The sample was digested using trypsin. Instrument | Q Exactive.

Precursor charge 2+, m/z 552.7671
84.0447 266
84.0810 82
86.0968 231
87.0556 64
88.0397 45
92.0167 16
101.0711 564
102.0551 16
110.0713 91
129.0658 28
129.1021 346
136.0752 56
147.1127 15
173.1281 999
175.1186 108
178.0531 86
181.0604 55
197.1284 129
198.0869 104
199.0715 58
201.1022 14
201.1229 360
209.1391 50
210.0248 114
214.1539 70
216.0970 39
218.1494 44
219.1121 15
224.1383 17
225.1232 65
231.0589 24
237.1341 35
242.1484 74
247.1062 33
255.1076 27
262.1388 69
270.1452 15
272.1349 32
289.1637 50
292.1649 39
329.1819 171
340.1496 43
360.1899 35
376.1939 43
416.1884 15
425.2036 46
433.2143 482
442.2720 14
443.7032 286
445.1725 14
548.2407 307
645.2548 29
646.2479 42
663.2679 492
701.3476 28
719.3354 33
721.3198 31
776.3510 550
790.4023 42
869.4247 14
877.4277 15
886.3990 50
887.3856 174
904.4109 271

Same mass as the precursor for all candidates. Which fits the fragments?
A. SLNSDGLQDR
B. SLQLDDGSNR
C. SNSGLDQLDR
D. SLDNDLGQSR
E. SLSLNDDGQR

B. Tally of matched b and y ions: 3 for A, 10 for B, 1 for C, 3 for D and 3 for E.

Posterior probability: 99%
Matched peaks:
84.0447 imm Q-NH3
86.0968 imm L/I
87.0556 imm N
88.0397 imm D
101.0711 imm Q
173.1281 a2
175.1186 y1
201.1229 b2
214.1539 internal LQ-CO
231.0589 internal DD
242.1484 internal LQ
272.1349 y2-NH3
289.1637 y2
329.1819 b3
376.1939 y3
416.1884 y4-NH3
433.2143 y4
443.7032 y8-H2O^2
548.2407 y5
645.2548 y6-H2O
646.2479 y6-NH3
663.2679 y6
776.3510 y7
886.3990 y8-H2O
887.3856 y8-NH3
904.4109 y8